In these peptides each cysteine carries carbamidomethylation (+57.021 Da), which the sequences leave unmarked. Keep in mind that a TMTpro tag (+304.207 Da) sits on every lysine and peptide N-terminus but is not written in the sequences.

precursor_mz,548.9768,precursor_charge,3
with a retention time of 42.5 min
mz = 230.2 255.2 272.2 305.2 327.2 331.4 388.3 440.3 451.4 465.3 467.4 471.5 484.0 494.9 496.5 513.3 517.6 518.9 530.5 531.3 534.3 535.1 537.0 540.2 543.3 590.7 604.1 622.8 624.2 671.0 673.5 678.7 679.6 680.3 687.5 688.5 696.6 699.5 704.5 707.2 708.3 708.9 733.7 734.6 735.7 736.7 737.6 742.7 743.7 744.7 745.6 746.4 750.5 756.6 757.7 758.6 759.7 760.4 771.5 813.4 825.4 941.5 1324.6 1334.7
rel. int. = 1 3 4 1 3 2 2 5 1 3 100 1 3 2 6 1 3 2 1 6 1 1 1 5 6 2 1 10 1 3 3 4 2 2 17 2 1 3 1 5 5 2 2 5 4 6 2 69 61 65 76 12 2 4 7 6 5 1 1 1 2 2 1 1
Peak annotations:
272.2: y2
465.3: b1
699.5: b3
813.4: b4
941.5: b5
255.2: y2-NH3
687.5: b6++ or y3-NH3
543.3: parent-H2O+++
Proposed sequence: CSFNQKPR
Match probability: 0.90
Formula: C59[13C]14H119N17[15N]4O19S; Monoisotopic mass: 1643.9063 Da; Precursor mass error: +1.4 ppm; Bond coverage: 5 of 7; Protein: FXYD domain-containing ion transport regulator 6 (Fxyd6, Q91XV6); Position in protein: 62-69; Taxon: Rattus norvegicus; Order not fixed by the main ion series: S2-F3, P7-R8

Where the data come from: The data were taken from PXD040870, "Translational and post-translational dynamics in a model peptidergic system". The specimen is from Rattus norvegicus. Proteome and phosphoproteome of rat supraoptic nucleus (neuronal cell bodies) and neurointermediate lobe (axonal terminals) were compared between control rats and rats water-deprived for 48 hours. Samples were TMTpro 16-plex labelled, pooled and fractionated by high pH reversed-phase chromatography before LC-MS/MS. The sample: strain: Sprague Dawley; material: supraoptic nucleus (neuronal cell bodies); group: treatments mixed within TMT plex: control and 48 h water deprivation; fraction: 13. Cleavage enzyme: trypsin. Peptides were fragmented with CID and the spectra were recorded on Orbitrap Fusion Lumos. MS2 resolution: low (0.5 m/z tolerance).